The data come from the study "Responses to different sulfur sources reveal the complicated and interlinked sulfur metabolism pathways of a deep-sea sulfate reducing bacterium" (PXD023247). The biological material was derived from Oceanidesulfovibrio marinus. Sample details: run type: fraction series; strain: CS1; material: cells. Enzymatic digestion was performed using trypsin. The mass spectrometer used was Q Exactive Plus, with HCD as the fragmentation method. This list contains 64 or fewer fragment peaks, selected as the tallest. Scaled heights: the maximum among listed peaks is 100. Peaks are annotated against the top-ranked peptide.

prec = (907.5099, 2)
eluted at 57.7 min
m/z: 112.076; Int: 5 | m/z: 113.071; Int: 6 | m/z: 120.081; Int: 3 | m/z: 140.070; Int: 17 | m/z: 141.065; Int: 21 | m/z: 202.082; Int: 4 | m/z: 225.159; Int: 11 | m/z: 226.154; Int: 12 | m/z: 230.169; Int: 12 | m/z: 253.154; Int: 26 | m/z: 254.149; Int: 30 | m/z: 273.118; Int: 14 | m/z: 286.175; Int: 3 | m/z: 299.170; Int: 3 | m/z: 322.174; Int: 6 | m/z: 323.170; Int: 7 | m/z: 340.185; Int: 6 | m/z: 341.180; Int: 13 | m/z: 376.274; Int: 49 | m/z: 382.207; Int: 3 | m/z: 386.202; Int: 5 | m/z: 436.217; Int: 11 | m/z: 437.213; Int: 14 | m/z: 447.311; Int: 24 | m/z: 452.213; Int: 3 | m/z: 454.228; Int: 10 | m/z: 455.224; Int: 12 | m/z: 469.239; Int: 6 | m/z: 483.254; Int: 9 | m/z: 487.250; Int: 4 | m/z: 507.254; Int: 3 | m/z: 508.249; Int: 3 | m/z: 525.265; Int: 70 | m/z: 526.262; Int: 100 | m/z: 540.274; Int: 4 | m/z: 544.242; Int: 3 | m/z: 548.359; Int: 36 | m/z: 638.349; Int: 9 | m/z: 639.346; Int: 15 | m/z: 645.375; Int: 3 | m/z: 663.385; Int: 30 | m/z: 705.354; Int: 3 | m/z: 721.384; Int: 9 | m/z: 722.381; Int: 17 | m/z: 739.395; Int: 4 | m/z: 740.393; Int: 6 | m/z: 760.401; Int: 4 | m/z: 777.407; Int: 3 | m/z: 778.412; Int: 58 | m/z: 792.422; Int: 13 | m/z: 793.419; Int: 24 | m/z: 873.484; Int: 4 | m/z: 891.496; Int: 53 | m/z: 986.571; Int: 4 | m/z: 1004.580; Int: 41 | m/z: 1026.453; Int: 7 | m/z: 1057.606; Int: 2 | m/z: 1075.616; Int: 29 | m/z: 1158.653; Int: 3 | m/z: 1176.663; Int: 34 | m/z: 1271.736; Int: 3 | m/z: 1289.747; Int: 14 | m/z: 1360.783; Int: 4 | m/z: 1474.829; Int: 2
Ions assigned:
mz,ion
376.27,y1
447.31,y2
548.36,y3
663.39,y4
778.41,y5
891.50,y6
1004.58,y7
1075.62,y8
1176.66,y9
1289.75,y10
645.38,y10(2+)
1360.78,y11
1474.83,y12
140.07,b1
253.15,b2
340.19,b3
454.23,b4
525.27,b5
638.35,b6
739.40,b7
760.40,y5-H2O
873.48,y6-H2O
986.57,y7-H2O
1057.61,y8-H2O
1158.65,y9-H2O
1271.74,y10-H2O
322.17,b3-H2O
436.22,b4-H2O
507.25,b5-H2O
721.38,b7-H2O
792.42,b8-H2O
112.08,a1
225.16,a2
202.08,SN internal
273.12,SNA internal
286.18,ALT internal
299.17,NAL internal
386.20,ISNA internal
230.17,tag ion
Leading candidate: (+42.01)-PISNALTALLDDTAK(+229.16)
Certainty: 99%
Modifications: acetylation on the N-terminus and a TMT 6/10/11-plex tag on K15
Formula: C77[13C]4H137N18[15N]O27
Calculated monoisotopic mass: 1813.0036 Da
Matched intensity: 66%
Bond coverage: 14 of 14
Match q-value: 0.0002
Protein match: Uncharacterized protein (DQK91_13835, A0A6P1ZE94)
Organism: Oceanidesulfovibrio marinus
Residues whose order the peaks leave open: none